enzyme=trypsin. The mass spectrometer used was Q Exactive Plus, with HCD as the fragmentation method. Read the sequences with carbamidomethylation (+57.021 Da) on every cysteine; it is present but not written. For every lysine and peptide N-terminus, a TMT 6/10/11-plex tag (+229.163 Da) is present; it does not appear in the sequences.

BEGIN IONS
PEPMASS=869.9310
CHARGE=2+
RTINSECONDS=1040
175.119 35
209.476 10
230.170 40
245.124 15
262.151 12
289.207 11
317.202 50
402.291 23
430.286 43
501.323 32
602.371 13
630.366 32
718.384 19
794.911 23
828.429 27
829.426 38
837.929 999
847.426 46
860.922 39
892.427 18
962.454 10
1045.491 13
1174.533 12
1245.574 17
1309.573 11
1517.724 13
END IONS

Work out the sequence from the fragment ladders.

Precursor neutral mass is 1737.847 Da (m/z 869.9310, charge state 2+).

y ladder from the C-terminus, baseline water + proton = 19.018:
y1 175.119: +156.101 = R
y2 262.151: +87.032 = S
y(n) 718.384: +456.233 = an unresolved gap
y(n) 847.426: +129.042 = E
y(n) 962.454: +115.028 = D
y(n) 1309.573: +347.119 = an unresolved gap
Beyond the last y ion, up to the whole peptide (MH+): 429.28 = perhaps L/I + S, or T + V, after taking off the terminal +229.16 (order unknown)

b series (read from the N-terminus; start 1.007, a proton):
b1 317.202: +316.195 = S with the terminal +229.16
b2 430.286: +113.084 = L/I
b3 501.323: +71.037 = A
b4 630.366: +129.043 = E
b6 892.427: +262.061 = perhaps D + M(+15.99), or M + M (order unknown)

Joining the ladders at b 630.366 and y 962.454: 147.04 = M(+15.99)

The steps fix SLAEM[Oxidation]DE[456.233 Da]SR, where a mass stands for residues that they leave open. I and L are not distinguished.

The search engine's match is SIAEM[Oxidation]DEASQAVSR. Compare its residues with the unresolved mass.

456.233 = ASQAV (calculated 456.233)
Calculated mass 1737.841 Da; observed 1737.847 Da.

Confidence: 0.99
Fragment matches:
- y(1), 175.119
- y(2), 262.151
- y(7), 718.384
- y(8), 847.426
- y(9), 962.454
- y(12), 1309.573
- b(1), 317.202
- b(2), 430.286
- b(3), 501.323
- b(4), 630.366
- b(6), 892.427
- y(2)-NH3, 245.124
- y(10)-CH4SO, 1045.491
- y(11)-CH4SO, 1174.533
- y(12)-CH4SO, 1245.574
- b(6)-CH4SO, 828.429
- a(1), 289.207
- a(2), 402.291
- a(4), 602.371
- parent-CH4SO^2+, 837.929
- parent-H2O^2+, 860.922
- whole tag, 230.170